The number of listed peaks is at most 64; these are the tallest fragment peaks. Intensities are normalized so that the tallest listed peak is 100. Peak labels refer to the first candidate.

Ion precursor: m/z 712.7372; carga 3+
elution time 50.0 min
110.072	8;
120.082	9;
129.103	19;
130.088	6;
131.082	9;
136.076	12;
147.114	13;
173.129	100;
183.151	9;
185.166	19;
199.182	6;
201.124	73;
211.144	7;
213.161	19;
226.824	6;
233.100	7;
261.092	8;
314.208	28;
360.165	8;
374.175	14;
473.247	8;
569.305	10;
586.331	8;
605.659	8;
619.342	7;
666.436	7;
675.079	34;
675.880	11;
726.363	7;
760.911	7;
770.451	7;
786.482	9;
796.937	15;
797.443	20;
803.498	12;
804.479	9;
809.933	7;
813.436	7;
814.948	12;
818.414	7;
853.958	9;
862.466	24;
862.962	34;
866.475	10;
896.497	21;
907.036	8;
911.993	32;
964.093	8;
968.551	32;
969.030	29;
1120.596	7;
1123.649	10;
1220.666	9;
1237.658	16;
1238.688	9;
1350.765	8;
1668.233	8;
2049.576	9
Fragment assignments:
m/z 110.072: imm(H)
m/z 173.129: a2
m/z 185.166: int(VI-CO)
m/z 201.124: b2
m/z 213.161: int(VI)
m/z 261.092: int(ME)
m/z 314.208: b3
m/z 374.175: int(MEL)
m/z 473.247: int(IVME)
m/z 569.305: y6
m/z 619.342: y12++
m/z 675.880: y13++
m/z 796.937: y15++
m/z 797.443: y15++ isotope
m/z 853.958: y16-NH3++
m/z 862.466: y16++
m/z 862.962: y16++ isotope
m/z 896.497: y9
m/z 911.993: y17++
m/z 968.551: y18++
m/z 1237.658: y12
m/z 1350.765: y13
Shortlist:
1. TVIVMELINNIAKQHGGISV, 90%
Mods: none
Precursor mass error: +5.9 ppm
Intensity explained: 59%
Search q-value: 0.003
Precursor neutral mass: 2135.190 Da
Peptide ends: one end was not made by the enzyme
Stretches of unproven order: T1-V2, E6-L7, N9-I11, A12-Q14, H15-V20

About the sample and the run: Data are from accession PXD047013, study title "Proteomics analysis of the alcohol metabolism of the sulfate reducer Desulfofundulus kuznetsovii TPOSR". Taxonomy: Desulfofundulus sp. TPOSR. Sample details: strain: TPOSR (DSM 110707); genome: GCF_011393055.1; material: cells; treatment: lactate (20 mM) as electron donor; time: mid-exponential phase. Digestion of the proteins employed trypsin. Acquired on Orbitrap Exploris 480 with HCD.